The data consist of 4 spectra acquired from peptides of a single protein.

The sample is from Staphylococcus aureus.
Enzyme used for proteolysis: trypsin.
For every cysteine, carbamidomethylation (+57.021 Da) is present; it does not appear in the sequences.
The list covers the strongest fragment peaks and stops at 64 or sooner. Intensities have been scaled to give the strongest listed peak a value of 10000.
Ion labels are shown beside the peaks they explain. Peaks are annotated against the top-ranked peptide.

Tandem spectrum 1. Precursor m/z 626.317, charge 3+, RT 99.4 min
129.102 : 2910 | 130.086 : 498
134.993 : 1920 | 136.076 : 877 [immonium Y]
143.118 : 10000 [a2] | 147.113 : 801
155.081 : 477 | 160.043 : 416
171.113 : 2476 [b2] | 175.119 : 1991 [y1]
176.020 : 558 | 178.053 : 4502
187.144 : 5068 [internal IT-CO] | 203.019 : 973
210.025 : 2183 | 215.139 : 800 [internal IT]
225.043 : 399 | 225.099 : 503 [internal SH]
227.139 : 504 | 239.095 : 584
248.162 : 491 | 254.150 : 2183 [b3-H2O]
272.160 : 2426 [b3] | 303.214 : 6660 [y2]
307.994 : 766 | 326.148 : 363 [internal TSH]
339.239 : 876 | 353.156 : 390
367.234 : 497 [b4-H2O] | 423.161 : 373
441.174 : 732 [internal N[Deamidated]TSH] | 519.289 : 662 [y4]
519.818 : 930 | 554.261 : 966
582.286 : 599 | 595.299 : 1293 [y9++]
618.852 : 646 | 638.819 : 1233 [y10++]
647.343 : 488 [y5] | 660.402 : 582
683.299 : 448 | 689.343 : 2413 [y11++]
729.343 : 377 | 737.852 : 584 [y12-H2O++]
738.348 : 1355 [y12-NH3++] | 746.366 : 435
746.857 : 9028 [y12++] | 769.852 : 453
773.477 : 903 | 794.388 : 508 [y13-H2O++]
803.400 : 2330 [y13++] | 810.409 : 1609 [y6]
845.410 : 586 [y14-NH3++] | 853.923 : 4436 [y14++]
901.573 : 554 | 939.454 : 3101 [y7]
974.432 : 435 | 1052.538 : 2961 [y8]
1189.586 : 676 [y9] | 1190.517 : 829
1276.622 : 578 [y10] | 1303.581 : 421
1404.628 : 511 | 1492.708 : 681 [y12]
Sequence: GITIN[Deamidated]TSHIEYQTDKR, very high, 99%

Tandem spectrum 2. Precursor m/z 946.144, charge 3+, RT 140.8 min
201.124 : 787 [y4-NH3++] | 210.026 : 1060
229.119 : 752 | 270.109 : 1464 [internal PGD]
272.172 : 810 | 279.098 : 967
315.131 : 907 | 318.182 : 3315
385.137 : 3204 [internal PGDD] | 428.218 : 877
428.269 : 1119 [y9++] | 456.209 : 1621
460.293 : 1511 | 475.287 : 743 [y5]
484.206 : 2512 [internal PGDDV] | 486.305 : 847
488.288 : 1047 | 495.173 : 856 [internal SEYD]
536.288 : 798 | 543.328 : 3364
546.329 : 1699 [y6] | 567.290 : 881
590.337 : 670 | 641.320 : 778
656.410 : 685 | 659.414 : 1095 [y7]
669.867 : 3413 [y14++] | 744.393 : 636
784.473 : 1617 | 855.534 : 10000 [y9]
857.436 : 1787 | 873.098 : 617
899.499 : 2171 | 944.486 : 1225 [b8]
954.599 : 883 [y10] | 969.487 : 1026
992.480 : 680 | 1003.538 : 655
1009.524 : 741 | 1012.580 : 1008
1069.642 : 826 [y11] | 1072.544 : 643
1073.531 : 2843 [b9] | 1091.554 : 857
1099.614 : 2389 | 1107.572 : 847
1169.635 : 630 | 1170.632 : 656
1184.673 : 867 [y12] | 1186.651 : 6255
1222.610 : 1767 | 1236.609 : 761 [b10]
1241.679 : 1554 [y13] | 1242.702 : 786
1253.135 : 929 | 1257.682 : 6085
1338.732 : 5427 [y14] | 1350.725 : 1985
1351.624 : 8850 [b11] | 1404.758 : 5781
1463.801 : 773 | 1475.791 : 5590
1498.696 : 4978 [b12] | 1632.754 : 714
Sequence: MEVRDLLSEYDFPGDDVPVIAGSALK, very high, 99%

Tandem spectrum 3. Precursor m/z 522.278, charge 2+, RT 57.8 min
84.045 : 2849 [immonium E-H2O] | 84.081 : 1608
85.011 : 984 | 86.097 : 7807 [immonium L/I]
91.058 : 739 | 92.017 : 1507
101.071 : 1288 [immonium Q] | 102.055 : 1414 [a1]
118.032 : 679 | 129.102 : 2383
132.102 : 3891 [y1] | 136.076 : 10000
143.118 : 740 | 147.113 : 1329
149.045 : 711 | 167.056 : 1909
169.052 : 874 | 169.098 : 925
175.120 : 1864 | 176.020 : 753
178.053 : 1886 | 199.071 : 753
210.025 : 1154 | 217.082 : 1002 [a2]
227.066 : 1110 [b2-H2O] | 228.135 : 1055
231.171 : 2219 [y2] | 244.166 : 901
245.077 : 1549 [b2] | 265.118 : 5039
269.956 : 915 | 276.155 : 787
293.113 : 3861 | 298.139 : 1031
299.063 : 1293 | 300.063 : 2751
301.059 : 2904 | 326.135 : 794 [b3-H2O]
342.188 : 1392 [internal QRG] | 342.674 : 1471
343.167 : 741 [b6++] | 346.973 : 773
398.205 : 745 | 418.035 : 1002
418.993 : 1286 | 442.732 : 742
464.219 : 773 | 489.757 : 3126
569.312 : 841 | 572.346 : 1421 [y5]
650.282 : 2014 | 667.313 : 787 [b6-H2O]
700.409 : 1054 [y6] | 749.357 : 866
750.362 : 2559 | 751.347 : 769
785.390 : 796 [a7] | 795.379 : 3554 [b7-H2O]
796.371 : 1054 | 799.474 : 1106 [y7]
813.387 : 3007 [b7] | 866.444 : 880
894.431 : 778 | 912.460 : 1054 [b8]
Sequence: EDVQRGQVL, very high, 99%

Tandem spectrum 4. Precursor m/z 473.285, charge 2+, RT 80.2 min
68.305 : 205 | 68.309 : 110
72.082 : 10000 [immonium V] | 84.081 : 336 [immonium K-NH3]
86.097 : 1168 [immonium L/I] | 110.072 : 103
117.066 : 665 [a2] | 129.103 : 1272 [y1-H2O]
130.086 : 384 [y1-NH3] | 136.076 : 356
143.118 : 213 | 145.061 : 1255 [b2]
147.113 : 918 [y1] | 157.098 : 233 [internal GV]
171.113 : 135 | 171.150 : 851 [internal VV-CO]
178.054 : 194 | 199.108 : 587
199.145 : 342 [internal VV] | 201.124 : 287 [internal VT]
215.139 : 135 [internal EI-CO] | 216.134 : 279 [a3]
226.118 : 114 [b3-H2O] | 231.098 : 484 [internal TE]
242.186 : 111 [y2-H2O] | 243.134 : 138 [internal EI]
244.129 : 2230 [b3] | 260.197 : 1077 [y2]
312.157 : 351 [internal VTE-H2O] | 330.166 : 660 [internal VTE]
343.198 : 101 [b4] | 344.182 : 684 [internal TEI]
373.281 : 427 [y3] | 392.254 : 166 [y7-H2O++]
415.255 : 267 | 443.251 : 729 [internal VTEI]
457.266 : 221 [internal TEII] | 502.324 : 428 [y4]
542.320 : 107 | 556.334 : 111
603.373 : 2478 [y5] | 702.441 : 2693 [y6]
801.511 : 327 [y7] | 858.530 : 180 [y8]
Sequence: SGVVTEIIK, very high, 99%

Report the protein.
Elongation factor Tu (tuf, P64028).

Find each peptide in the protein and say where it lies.
GITINTSHIEYQTDKR (60-75), MEVRDLLSEYDFPGDDVPVIAGSALK (152-177), EDVQRGQVL (285-293), SGVVTEIIK (386-394).

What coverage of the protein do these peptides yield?
15% of the sequence (60 out of 394 residues).